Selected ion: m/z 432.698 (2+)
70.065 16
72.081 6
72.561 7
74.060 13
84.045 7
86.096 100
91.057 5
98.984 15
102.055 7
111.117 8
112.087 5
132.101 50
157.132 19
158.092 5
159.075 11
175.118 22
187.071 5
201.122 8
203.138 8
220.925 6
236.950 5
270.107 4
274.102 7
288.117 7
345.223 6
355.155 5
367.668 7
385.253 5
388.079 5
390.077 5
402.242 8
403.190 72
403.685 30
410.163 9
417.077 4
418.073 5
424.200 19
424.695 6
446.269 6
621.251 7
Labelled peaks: 132.101 is y1; 203.138 is y2; 159.075 is b2; 288.117 is b3; 270.107 is b3-H2O; 74.060 is a1; 274.102 is TGD internal; 84.045 is imm(E-H2O); 86.096 is imm(L/I); 102.055 is imm(E)
Putative IDs:
- TGETGDTAL - 0.95
Modified residues: none
Chemical formula: C34H57N9O17
Species: Nitrospira moscoviensis
Precursor neutral mass: 863.381 Da

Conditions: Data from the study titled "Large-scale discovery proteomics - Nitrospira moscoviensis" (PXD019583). The specimen is from Nitrospira moscoviensis. Recorded for this sample: run type: fraction series; strain: M-1; genome: NZ_CP011801.1; material: cells; medium: NOB mineral salts medium with nitrite; setting: membrane bioreactor, steady state; extract: soluble protein fraction, high pH reversed-phase fractionated; fraction: high pH fraction 1. The enzyme used for digestion was trypsin. MS used: Q Exactive.